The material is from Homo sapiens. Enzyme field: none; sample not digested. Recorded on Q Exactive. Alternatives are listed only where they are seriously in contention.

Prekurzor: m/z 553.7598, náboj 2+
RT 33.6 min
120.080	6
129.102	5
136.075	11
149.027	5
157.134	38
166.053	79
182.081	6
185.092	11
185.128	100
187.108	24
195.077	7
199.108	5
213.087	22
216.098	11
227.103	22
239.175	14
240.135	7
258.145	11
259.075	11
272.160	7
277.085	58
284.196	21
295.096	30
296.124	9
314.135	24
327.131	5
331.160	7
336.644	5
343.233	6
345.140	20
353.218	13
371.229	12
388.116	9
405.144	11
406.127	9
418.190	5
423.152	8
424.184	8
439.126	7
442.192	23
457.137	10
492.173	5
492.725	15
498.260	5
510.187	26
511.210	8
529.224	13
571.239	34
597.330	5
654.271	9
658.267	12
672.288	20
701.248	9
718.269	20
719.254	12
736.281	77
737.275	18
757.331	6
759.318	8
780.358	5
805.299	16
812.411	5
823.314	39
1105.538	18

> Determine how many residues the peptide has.
Peptide length = 10 residues.

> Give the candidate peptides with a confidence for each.
IAVSPESQEM[+15.9949]
Confidence in the match: 0.99
Next best: none close

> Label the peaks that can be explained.
  157.134 a2
  166.053 y1
  185.092 internal SP
  185.128 b2
  187.108 internal VS
  199.108 internal PE-CO
  216.098 internal SQ
  227.103 internal PE
  240.135 internal AVS-H2O
  258.145 internal AVS
  277.085 y2-H2O
  284.196 b3
  295.096 y2
  296.124 internal SPE-H2O
  314.135 internal SPE
  327.131 internal ESQ-H2O
  343.233 a4
  345.140 internal ESQ
  353.218 b4-H2O
  371.229 b4
  405.144 y3-H2O
  406.127 y3-NH3
  423.152 y3
  442.192 internal PESQ
  492.173 y4-H2O
  510.187 y4
  571.239 internal PESQE
  672.288 y6-CH4SO
  718.269 y6-H2O
  719.254 y6-NH3
  736.281 y6
  759.318 y7-CH4SO
  805.299 y7-H2O
  812.411 b8
  823.314 y7

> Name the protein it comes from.
Filamin-A-interacting protein 1 (FILIP1, Q7Z7B0), residues 1021 to 1030.

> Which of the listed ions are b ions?
b2, b3, b4 and b8.